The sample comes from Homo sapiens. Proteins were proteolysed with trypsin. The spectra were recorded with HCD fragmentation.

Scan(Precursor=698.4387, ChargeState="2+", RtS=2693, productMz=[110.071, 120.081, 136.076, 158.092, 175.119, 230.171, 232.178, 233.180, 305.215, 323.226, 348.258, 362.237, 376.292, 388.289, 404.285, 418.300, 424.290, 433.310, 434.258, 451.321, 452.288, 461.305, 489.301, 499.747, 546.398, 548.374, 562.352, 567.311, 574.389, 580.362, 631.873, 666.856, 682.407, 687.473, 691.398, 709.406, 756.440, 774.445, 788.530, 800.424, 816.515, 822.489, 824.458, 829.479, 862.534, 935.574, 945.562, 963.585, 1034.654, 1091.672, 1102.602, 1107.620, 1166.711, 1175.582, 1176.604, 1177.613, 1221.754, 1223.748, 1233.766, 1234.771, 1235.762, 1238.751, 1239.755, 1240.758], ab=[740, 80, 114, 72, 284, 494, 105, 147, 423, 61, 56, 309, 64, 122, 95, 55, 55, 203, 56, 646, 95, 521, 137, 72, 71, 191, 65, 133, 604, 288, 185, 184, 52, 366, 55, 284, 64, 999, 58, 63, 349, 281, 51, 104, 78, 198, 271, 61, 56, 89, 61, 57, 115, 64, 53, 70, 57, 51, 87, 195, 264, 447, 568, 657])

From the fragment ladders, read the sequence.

The precursor at m/z 698.4387, charge 2+, has a neutral mass of 1394.863 Da.

The y-ion series, read from the C-terminus, with a start of 19.018 (water plus a proton):
y1 451.321: +432.303 = K(+304.21)
y2 580.362: +129.041 = E
y3 709.406: +129.044 = E
y4 822.489: +113.083 = L/I
y5 935.574: +113.085 = L/I
How far from the last y ion to MH+? 460.30 = maybe R, or G + V, after taking off the terminal +304.21; order not shown

Beginning at a proton (1.007), read the b ions from the N-terminus:
b1 362.237: +361.230 = G with the terminal +304.21
b2 461.305: +99.068 = V
b3 574.389: +113.084 = L/I
b4 687.473: +113.084 = L/I
b5 816.515: +129.042 = E
b6 945.562: +129.047 = E
Step from the final b ion to the whole peptide (MH+ - H2O): 432.30 = K(+304.21)

Sequence matched: (tmtpro)-GVLLEEK(tmtpro) (theoretical mass 1394.863 Da). The steps do not tell L from I, so the letters chosen there are not shown by the ladders.

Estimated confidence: 0.99
Ion assignments:
451.321  y1
580.362  y2
709.406  y3
822.489  y4
935.574  y5
362.237  b1
461.305  b2
574.389  b3
687.473  b4
816.515  b5
945.562  b6
562.352  y2-H2O
691.398  y3-H2O
433.310  a2
546.398  a3
305.215  intact tag